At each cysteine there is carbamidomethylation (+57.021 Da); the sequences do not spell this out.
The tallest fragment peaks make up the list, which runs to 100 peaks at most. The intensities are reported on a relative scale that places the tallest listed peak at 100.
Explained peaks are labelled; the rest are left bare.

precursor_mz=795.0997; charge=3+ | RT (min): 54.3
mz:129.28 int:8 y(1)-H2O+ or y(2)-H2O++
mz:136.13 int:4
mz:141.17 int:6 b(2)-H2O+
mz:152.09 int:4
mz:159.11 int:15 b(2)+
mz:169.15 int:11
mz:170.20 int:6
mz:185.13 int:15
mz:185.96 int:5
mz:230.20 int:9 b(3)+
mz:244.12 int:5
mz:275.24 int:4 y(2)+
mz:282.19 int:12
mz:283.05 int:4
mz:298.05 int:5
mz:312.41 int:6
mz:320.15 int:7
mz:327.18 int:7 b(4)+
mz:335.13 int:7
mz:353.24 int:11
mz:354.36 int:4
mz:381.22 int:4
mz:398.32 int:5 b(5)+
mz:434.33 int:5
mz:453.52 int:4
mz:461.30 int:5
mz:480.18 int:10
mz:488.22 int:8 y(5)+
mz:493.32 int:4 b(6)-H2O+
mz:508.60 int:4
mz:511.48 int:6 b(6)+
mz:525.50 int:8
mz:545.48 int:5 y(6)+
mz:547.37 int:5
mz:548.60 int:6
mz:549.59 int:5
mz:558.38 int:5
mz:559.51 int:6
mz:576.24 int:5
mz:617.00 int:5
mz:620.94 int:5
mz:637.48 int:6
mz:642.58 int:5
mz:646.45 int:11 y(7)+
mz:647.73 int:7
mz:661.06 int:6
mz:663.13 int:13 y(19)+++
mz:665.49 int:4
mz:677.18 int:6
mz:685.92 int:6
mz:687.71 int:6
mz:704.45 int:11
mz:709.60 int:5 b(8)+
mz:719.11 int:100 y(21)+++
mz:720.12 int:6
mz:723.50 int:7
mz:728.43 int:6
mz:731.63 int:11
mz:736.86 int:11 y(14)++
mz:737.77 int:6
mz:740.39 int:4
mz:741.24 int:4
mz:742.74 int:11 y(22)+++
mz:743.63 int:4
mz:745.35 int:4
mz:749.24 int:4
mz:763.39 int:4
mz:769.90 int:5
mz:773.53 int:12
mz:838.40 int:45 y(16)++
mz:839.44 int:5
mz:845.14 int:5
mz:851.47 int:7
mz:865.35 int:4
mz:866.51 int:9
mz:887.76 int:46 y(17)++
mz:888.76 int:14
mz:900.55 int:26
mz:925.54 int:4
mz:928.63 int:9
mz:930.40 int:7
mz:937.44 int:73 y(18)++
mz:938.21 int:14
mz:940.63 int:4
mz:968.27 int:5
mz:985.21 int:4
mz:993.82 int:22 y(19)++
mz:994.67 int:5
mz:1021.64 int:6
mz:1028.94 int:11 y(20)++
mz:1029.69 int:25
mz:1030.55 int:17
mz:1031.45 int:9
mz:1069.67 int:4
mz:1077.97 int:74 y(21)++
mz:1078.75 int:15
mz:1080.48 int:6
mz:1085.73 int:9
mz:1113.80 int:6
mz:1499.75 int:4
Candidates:
1) TGAPAIVVSDERDALLETGGGVKK | 0.99
Formula: C102H175N29O36
Calculated mass: 2382.2755 Da
Precursor mass error: +0.8 ppm
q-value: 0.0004
Precursor neutral mass: 2382.277 Da

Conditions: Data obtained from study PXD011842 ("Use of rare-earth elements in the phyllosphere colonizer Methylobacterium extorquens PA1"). In terms of species, the sample is from Methylorubrum extorquens PA1. Sample conditions: strain: PA1; material: bacterial cells. Digestion: trypsin. Mass spectrometer: Orbitrap Fusion. Fragmentation method: HCD. MS2 resolution: low (0.5 m/z tolerance).